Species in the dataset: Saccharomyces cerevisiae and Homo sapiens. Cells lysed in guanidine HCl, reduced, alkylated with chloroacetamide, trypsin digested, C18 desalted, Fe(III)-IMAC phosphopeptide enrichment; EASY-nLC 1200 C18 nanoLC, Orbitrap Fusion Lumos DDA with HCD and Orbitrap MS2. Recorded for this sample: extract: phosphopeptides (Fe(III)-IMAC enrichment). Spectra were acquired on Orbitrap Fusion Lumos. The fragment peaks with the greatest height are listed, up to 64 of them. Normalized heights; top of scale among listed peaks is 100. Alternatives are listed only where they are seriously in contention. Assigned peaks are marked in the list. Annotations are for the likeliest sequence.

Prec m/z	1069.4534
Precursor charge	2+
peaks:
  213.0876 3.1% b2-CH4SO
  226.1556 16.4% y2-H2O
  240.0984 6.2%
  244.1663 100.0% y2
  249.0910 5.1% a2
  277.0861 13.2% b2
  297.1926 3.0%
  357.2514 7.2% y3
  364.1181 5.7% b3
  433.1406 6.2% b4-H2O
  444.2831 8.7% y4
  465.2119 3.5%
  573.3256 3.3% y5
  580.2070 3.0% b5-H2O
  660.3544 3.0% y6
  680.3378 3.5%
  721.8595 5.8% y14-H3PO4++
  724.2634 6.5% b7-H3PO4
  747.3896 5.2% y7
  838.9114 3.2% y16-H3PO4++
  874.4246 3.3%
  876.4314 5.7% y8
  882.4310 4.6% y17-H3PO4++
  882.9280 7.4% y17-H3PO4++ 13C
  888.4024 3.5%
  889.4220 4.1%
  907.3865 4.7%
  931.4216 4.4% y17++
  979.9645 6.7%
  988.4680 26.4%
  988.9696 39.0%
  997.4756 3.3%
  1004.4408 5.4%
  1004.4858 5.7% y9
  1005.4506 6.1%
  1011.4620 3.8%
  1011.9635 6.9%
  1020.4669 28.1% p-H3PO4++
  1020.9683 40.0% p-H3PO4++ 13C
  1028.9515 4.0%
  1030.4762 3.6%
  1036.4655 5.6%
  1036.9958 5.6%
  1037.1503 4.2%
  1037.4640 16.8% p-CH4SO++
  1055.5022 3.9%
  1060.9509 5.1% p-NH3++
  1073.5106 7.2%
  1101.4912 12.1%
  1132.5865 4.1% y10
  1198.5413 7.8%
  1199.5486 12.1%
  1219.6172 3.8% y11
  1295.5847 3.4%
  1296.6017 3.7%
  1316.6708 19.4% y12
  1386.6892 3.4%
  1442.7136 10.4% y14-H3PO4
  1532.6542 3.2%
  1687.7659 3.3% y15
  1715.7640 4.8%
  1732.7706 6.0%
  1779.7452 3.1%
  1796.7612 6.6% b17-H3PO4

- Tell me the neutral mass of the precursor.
  It is 2136.892 Da, since (m/z − 1.00728) × 2 gives that value.

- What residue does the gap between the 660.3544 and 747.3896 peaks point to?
  The residue mass of serine (S) is 87.0320, which matches the gap of 87.0352.

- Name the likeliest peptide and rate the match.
    M(ox)ESSFGS(ph)PSKQESSESLPK: almost certain

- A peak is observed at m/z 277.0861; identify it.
  The ion b2 accounts for m/z 277.0861: the first 2 residues (ME), charge 1+.

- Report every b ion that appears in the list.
  b2 and b3.